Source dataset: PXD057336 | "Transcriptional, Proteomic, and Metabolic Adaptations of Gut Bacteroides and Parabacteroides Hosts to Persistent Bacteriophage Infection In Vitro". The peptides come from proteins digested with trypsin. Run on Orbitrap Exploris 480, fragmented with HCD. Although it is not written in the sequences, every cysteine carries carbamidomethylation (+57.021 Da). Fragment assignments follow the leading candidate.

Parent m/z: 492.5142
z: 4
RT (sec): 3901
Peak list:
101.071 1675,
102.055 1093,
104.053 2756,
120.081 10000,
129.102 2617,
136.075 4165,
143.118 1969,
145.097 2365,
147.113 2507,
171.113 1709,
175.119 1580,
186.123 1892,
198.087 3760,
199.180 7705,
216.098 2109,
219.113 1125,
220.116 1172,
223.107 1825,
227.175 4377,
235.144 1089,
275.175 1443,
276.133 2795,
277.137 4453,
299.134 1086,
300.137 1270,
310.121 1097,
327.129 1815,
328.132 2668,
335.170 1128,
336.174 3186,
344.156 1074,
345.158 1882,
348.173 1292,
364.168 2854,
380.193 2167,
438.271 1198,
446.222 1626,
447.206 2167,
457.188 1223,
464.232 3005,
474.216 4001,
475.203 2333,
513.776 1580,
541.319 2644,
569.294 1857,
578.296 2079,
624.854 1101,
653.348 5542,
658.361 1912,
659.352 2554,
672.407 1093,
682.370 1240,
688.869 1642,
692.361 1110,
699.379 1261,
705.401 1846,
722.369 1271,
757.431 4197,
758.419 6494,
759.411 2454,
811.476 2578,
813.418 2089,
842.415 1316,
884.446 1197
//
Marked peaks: 147.11 [y1 +K], 513.78 [y9 2+], 578.30 [y10 2+ +E], 438.27 [b4], 699.38 [b7 +FGG], 129.10 [y1-H2O], 722.37 [y6-NH3], 569.29 [y10-H2O 2+], 813.42 [y15-NH3 2+], 101.07 [a1], 102.06 [immonium E], 120.08 [immonium F]
Best hit: QT[Dehydrated]LLFGGLESISHNANRK
Confidence in the match: 15%
Alternative assignments: QTLLFGGLE[Dehydrated]SISHNANRK (prob. 10%)
Precursor neutral mass: 1966.028 Da